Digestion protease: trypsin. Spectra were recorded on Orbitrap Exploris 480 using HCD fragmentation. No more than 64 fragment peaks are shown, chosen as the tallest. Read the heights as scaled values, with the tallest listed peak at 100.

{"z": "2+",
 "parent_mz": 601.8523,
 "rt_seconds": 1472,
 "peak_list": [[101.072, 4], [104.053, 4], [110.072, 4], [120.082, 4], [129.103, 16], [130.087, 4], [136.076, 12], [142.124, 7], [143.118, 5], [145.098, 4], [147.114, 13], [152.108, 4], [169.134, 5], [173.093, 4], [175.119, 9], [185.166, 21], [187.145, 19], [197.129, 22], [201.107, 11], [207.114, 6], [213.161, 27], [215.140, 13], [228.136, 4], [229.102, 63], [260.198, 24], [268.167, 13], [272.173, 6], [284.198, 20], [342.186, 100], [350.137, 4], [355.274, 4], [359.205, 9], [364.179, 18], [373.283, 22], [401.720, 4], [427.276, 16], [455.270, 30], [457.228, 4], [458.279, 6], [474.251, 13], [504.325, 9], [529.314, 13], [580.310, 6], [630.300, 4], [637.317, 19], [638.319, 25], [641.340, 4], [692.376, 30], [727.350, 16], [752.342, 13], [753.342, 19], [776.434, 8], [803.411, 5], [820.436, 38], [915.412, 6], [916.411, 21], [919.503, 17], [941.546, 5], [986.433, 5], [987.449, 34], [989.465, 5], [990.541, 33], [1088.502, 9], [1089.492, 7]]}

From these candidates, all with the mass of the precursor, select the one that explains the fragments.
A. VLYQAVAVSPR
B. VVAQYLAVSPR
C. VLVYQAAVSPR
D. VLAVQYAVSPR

Best fit: D
Match counts for b and y ions: 7 for A, 5 for B, 7 for C and 11 for D.

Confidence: high
Ion assignments: 101.07 Imm-Q, 136.08 Imm-Y, 175.12 y1, 185.17 a2, 213.16 b2, 272.17 y2, 284.20 b3, 359.21 y3, 401.72 y7-18^2+, 458.28 y4, 529.31 y5, 692.38 y6, 803.41 y7-17, 820.44 y7, 919.50 y8, 990.54 y9